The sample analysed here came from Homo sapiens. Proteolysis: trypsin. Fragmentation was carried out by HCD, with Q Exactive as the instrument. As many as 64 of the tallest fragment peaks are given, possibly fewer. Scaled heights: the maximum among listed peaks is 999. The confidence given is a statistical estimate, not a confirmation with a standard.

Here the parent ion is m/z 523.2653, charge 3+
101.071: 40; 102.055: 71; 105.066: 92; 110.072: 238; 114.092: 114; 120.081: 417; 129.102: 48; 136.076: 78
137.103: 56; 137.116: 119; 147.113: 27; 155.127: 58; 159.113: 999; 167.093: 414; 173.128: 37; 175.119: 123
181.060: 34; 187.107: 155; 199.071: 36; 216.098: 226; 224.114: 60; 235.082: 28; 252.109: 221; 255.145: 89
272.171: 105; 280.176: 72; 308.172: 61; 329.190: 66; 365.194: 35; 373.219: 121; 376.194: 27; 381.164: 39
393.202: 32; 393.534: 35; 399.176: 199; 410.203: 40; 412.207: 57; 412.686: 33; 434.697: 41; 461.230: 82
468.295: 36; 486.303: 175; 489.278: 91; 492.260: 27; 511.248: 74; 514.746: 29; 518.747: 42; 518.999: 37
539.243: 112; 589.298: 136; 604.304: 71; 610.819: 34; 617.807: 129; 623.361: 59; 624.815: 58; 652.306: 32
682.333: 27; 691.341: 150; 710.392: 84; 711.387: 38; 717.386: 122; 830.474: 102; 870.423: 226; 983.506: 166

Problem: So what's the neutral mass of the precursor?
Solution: It comes to 1566.774 Da, via (m/z − 1.00728) × 3.

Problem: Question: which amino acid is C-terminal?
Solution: The residue is arginine (R).

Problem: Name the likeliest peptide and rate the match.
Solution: SVFGH[Carbamidomethyl]IC[Carbamidomethyl]SHLTPR
Probability: 0.90

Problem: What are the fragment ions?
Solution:
110.072 → immonium H
120.081 → immonium F
159.113 → a2
175.119 → y1
187.107 → b2
224.114 → GH[Carbamidomethyl]-CO internal
252.109 → GH[Carbamidomethyl] internal
255.145 → y2-NH3
272.171 → y2
280.176 → H[Carbamidomethyl]I-CO internal
308.172 → H[Carbamidomethyl]I internal
365.194 → GH[Carbamidomethyl]I internal
373.219 → y3
399.176 → FGH[Carbamidomethyl] internal
412.207 → y10+++
461.230 → y11+++
468.295 → y4-H2O
486.303 → y4
492.260 → y8++
589.298 → y9++
617.807 → y10++
623.361 → y5
682.333 → y11-H2O++
691.341 → y11++
710.392 → y6
870.423 → y7
983.506 → y8